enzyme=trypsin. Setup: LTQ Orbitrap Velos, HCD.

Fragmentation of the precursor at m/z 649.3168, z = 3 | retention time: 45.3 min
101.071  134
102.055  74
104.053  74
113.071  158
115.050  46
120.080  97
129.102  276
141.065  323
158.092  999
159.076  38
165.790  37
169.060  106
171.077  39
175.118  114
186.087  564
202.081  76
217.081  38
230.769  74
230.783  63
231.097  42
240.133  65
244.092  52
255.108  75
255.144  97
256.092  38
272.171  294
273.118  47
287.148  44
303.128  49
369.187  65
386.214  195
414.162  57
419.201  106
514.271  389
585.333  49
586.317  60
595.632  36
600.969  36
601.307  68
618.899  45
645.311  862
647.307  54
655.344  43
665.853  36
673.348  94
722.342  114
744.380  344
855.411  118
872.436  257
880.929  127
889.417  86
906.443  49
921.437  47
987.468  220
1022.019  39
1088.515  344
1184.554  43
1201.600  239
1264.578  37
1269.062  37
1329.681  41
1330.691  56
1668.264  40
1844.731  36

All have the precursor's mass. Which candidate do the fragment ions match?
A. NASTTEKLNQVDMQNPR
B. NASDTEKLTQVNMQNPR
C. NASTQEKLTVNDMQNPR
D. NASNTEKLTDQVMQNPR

Option D. b and y ion matches: 9 for A, 9 for B, 9 for C and 15 for D.

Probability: 0.99
Fragment matches:
ion	m/z
immonium Q	101.071
immonium E	102.055
immonium M	104.053
int. AS-H2O	141.065
a2	158.092
int. AS	159.076
b2-NH3	169.060
y1	175.118
b2	186.087
int. SN	202.081
int. TD	217.081
int. TE	231.097
int. DQ	244.092
b3-H2O	255.108
y2-NH3	255.144
b3-NH3	256.092
y2	272.171
b3	273.118
int. SNT	303.128
y3-NH3	369.187
y3	386.214
y4	514.271
y10++	601.307
y5	645.311
y6	744.380
y7-NH3	855.411
y7	872.436
y15++	880.929
y8	987.468
y9	1088.515
b11-H2O	1184.554
y10	1201.600
y11	1329.681
y11 isotope	1330.691